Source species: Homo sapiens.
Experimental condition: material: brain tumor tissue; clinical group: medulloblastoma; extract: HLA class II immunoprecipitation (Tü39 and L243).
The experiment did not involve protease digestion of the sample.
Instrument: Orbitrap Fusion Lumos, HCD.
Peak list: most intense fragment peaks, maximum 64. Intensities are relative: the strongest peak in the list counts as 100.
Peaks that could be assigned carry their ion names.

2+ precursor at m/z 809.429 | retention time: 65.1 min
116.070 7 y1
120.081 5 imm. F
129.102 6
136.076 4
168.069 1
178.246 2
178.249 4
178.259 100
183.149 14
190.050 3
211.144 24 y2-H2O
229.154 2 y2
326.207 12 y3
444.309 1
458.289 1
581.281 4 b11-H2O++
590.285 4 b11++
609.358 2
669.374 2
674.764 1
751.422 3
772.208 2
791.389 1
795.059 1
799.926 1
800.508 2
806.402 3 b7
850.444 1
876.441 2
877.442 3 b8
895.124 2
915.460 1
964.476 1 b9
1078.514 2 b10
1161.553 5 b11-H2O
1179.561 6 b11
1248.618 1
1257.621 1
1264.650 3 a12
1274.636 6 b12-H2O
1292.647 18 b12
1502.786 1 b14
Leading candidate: KSEFSQVASNTIPLP (near certain, 99%)
Modified residues: none | Elemental formula: C72H116N18O24 | Intensity explained: 40% | Bonds covered: 8 of 14 | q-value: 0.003 | Order not fixed by the main ion series: K1-V7